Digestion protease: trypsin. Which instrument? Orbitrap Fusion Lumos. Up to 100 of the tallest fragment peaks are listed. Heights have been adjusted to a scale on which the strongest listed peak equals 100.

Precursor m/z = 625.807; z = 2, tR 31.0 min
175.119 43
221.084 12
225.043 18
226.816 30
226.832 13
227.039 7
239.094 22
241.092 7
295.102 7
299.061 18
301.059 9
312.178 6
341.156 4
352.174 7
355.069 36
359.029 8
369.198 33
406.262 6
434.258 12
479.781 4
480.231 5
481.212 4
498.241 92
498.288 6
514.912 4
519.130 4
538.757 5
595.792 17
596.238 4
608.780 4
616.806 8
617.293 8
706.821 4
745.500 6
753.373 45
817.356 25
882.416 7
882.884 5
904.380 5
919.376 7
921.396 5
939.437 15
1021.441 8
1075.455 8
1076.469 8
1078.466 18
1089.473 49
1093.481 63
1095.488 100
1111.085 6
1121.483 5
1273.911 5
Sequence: (+304.21)-EFGDEGHR, very strong
Mods: a TMTpro tag on the N-terminus; Matched intensity: 38%; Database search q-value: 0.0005
Matched peaks: y1 at 175.12; y2 at 312.18; y3 at 369.20; y4 at 498.24; y7 at 817.36; b1 at 434.26; b4 at 753.37; b5 at 882.42; b6 at 939.44; b7++ at 538.76; y3-NH3 at 352.17; y4-H2O at 480.23; y4-NH3 at 481.21; y5-NH3 at 596.24; a1 at 406.26; precursor-H2O++ at 616.81; precursor-NH3++ at 617.29